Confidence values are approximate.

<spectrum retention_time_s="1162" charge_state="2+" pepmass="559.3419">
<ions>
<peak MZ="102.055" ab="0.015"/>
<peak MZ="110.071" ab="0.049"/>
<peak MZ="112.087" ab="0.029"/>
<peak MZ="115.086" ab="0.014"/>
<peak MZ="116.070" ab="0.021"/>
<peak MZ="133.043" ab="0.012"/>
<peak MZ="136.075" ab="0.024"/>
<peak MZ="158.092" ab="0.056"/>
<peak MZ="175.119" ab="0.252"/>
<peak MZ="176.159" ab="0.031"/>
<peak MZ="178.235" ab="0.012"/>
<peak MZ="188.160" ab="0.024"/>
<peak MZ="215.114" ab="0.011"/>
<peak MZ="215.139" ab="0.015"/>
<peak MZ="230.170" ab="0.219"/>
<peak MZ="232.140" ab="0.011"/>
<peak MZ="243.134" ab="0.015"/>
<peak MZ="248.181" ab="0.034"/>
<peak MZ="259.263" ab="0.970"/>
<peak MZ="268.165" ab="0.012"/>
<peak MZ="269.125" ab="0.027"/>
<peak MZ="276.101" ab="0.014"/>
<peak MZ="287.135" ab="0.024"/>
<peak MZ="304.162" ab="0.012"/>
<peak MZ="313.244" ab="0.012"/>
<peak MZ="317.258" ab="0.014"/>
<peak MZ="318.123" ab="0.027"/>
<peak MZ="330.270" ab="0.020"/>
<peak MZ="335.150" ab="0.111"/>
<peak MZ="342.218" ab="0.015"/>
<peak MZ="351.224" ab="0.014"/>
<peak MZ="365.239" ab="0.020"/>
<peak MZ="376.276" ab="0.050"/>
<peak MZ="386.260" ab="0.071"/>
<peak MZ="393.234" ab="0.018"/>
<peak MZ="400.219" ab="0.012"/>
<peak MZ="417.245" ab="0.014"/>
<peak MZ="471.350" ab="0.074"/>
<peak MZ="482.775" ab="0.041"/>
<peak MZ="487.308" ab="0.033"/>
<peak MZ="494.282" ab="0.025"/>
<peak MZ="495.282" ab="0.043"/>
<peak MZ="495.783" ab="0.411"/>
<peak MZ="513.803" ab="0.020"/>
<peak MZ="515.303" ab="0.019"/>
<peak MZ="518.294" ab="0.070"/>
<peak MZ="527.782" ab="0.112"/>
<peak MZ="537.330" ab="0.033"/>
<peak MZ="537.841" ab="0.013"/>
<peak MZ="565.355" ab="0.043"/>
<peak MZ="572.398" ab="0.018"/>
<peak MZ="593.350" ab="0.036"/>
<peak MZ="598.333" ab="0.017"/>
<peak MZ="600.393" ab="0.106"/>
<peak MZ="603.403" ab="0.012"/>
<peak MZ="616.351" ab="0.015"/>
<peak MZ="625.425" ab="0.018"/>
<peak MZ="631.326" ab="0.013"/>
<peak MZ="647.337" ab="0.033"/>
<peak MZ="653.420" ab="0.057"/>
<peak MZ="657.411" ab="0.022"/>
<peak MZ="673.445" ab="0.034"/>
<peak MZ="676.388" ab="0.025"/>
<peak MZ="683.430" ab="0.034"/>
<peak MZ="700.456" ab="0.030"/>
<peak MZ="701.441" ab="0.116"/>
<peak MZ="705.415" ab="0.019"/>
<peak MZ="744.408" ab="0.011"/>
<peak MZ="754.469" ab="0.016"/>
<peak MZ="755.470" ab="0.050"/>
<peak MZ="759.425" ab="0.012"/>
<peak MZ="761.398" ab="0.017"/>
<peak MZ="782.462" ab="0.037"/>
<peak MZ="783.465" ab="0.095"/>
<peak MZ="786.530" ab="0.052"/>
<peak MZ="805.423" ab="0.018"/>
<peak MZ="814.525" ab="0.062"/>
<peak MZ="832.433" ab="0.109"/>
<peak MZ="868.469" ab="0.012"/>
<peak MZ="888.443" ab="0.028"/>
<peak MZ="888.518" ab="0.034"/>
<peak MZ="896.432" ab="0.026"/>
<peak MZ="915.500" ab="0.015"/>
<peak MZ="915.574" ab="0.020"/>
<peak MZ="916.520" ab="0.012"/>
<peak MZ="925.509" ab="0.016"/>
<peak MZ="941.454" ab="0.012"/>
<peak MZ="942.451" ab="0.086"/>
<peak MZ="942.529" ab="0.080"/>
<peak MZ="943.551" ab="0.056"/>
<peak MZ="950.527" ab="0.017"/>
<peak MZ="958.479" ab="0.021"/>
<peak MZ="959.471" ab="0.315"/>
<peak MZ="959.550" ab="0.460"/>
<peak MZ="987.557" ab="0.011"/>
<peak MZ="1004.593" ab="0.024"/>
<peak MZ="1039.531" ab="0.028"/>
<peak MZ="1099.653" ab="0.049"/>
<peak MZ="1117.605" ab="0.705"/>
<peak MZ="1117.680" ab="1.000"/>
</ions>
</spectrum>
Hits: {"LK(+229.16)ETLER": "high, 90%"}
Formula: C46[13C]4H89N12[15N]O15; Calculated monoisotopic mass: 1116.6706 Da; Protein: Stage IV sporulation protein A (spoIVA, P35149); Position in protein: 472-478; Protein's organism: Bacillus subtilis
Interpreted peaks:
- 175.12: y1 +R
- 304.16: y2 +E
- 417.25: y3 +L
- 518.29: y4 +T
- 647.34: y5 +E
- 1004.59: y6 +K(+229.16)
- 471.35: b2 +LK(+229.16)
- 600.39: b3 +E
- 701.44: b4 +T
- 351.22: b4(2+)
- 814.53: b5 +L
- 158.09: y1-17
- 287.14: y2-17
- 400.22: y3-17
- 683.43: b4-18
- 342.22: b4-18(2+)
- 572.40: a3
- 673.45: a4
- 786.53: a5
- 1117.68: p
- 102.06: Imm-E
- 112.09: Imm-R-17
- 230.17: cleaved tag

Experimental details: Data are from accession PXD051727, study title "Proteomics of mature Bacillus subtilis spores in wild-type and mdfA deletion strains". The sample under study is from Bacillus subtilis PY79. Sample details: strain: PY79; material: mature spores; extract: high pH reversed-phase peptide fraction; fraction: 2. The proteins underwent trypsin digestion. Source instrument: Orbitrap Fusion.